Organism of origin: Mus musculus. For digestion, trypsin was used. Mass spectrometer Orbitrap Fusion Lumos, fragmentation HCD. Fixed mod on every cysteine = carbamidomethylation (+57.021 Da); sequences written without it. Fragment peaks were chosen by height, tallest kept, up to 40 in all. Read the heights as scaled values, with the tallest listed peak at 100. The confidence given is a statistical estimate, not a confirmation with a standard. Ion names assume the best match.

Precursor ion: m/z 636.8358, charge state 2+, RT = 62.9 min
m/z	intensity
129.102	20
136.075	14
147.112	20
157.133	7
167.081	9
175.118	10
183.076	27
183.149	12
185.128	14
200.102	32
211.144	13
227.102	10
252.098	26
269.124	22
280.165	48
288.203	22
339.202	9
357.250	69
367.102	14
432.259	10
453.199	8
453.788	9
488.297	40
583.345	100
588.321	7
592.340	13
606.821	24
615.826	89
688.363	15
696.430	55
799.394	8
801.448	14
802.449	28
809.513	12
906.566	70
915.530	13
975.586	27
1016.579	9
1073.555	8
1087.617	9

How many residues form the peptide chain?
11 residues.

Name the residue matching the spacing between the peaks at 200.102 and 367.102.
That is a gap of 167.000, so it matches serine (S) with phosphorylation (residue mass 166.998).

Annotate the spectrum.
ion	m/z
y1	147.112
y3	357.250
y5	583.345
y6	696.430
y7	809.513
y8	906.566
y8^2	453.788
y9	1073.555
b2	200.102
b3	367.102
y1-H2O	129.102
y9-H3PO4	975.586
y9-H3PO4^2	488.297
b2-NH3	183.076
b3-H3PO4	269.124
b6-H3PO4	592.340
int. PL-CO	183.149
int. PL	211.144
int. PE	227.102

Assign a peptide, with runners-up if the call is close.
AQS[Phospho]PLLPEPLK
Probability: 99%

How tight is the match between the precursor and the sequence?
Theory gives m/z 636.8336; the error is then +3.4 ppm.

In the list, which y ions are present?
y1, y3, y5, y6, y7, y8 and y9.

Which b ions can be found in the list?
b2 and b3.